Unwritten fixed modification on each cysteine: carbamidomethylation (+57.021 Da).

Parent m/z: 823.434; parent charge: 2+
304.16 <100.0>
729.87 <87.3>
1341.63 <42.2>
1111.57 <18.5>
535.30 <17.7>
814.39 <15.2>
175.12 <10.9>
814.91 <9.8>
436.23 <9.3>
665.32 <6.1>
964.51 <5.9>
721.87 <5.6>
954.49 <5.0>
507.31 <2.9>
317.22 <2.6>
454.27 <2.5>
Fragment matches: {"317.22": "y3", "454.27": "y4", "964.51": "y9", "1111.57": "y10", "436.23": "b4", "535.30": "b5", "954.49": "b9", "665.32": "b12^2", "721.87": "b13^2", "729.87": "y13-17^2", "507.31": "a5", "814.91": "p-17^2"}
Proposed peptide: LGQHVFGTNTHHLGK (99%)
Modified residues: none; Molecular formula: C73H112N24O20; Cleavages seen: 7 of 14; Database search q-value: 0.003; Protein match: Lipopolysaccharide ABC export system, ATP-binding protein (PP_1779, Q88LZ7); Position in protein: 315-329; Observed mass: 1644.853 Da

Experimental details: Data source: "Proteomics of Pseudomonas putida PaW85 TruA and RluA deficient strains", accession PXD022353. The biological source of the sample is Pseudomonas putida KT2440. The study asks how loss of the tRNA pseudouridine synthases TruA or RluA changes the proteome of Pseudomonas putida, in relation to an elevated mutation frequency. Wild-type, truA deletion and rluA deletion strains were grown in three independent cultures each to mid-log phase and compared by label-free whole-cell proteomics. Experimental condition: strain: PaW85 (KT2440 isogenic); material: whole cells; genotype: rluA deletion; medium: M9 glucose + casamino acids; time: mid-log phase. Enzyme: trypsin. The mass spectrometer used for acquisition was LTQ Orbitrap XL.